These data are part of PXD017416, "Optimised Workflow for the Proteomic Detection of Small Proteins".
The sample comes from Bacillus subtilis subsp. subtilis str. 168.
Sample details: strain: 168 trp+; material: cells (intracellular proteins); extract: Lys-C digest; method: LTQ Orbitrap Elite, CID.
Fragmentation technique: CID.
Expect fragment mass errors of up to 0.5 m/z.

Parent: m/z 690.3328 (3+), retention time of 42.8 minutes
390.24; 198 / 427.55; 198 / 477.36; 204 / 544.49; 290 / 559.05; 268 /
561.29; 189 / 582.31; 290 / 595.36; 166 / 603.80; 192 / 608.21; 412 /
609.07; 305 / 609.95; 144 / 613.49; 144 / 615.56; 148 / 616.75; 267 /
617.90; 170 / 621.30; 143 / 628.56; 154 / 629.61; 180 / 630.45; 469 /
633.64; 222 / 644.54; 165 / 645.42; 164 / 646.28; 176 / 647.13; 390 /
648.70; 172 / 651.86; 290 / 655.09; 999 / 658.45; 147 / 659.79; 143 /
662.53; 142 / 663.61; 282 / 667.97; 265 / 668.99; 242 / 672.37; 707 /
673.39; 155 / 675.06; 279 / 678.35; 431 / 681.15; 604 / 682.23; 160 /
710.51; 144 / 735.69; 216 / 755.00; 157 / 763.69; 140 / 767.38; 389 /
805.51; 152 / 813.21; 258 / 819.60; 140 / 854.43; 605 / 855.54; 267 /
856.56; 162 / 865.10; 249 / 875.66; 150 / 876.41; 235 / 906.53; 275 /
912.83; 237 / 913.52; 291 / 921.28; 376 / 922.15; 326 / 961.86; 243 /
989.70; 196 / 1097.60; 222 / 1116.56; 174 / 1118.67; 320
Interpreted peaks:
  595.36 y5
  710.51 y6 +D
  767.38 y7 +G
  854.43 y8 +S
  477.36 y9(2+) +V
  582.31 y11(2+) +PL
  647.13 y12(2+) +E
  755.00 y14(2+) +SE
  865.10 y16(2+) +GY
  921.28 y17(2+) +L
  561.29 b5
  906.53 b8 +SEE
  1116.56 b10 +PL
  559.05 b10(2+)
  608.21 b11(2+) +V
  651.86 b12(2+) +S
  819.60 b15(2+) +GDY
  876.41 b16(2+) +N
  630.45 b6-H2O
  855.54 y8 isotope
Match: [Carbamidomethyl]-GILGYSEEPLVSGDYNGNK (65%)